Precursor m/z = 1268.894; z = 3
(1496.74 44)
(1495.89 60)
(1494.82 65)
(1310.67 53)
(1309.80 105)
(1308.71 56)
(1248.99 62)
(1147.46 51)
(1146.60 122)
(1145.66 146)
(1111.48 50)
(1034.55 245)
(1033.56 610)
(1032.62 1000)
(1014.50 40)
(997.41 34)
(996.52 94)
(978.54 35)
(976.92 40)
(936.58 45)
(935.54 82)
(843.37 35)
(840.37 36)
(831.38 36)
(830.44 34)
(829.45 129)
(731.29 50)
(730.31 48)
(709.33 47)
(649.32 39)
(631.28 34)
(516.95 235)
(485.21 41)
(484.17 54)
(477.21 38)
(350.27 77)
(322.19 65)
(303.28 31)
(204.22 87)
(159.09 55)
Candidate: IMDDDSYGVDGM[+15.9949]DLTSQGAGTYWYLPPEC[+57.0215]FVVGK selected as M+2
ID confidence: 0.90
Alternative assignments: n/a
Source protein: Serine/threonine-protein kinase tousled-like 1 (TLK1, Q9UKI8)
Location: 613-646
Protein's organism: Homo sapiens
Residues whose order the peaks leave open: I1-Y7, G8-V9, G11-T21, P27-E28, C29-V31, G33-K34
Ion assignments: 159.09: W immonium, 204.22: y2+, 303.28: y3+, 516.95: y9++, 649.32: a6+, 709.33: y6+, 829.45: y13++, 840.37: b7+, 935.54: y8+, 936.58: y8+ isotope, 978.54: b9-H2O+, 996.52: b9+, 997.41: b9+ isotope, 1032.62: y9+, 1033.56: y9+ isotope, 1111.48: b10+, 1145.66: y10+, 1146.60: y10+ isotope, 1308.71: y11+, 1494.82: y12+, 1495.89: y12+ isotope

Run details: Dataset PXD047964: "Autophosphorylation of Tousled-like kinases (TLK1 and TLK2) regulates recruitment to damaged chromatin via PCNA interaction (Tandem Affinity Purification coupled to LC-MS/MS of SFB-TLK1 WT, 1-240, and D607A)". The sample material stems from Homo sapiens. Sample details: strain: HEK293T; material: cells; treatment: tandem affinity purification with SFB-TLK1 bait; extract: streptavidin and S-protein affinity purified complexes. Proteins were proteolysed with trypsin. Run on Orbitrap Fusion Lumos. The fragment scans are low resolution (about ±0.5 m/z).